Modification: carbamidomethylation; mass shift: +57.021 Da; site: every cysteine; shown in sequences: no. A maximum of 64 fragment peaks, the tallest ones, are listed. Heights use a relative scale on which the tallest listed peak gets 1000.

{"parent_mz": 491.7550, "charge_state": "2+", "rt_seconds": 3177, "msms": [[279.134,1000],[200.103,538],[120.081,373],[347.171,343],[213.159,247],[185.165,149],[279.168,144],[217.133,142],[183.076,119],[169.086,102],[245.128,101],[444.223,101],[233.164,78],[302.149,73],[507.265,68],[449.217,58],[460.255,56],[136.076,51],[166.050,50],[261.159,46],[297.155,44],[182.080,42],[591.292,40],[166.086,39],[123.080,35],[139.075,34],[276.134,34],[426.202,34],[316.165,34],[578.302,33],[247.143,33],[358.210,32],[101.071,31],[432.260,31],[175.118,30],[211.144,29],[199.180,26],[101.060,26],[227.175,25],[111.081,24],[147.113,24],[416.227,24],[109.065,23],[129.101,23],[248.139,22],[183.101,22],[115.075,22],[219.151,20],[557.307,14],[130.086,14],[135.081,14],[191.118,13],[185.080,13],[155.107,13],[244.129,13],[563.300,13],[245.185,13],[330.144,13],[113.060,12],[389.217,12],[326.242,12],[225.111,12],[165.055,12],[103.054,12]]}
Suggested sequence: AQFIPFPY, probability 0.98
Modifications: none
Molecular formula: C51H67N9O11
Theoretical neutral mass: 981.4960 Da
Explained intensity: 64%
Peptide ends: one end was not made by the enzyme
Ions assigned: 279.13 [y2], 200.10 [b2], 120.08 [immonium F], 347.17 [b3], 217.13 [int PF-CO], 183.08 [b2-NH3], 245.13 [int PF], 233.16 [int FI-CO], 460.26 [b4], 136.08 [immonium Y], 261.16 [int FI], 182.08 [y1], 276.13 [int QF], 426.20 [y3], 358.21 [int FIP], 101.07 [immonium Q], 432.26 [a4], 211.14 [int IP], 248.14 [int QF-CO], 557.31 [b5], 330.14 [b3-NH3], 389.22 [int QFI]

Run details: The proteins were cleaved with trypsin. Instrument: Q Exactive (fragmentation by HCD).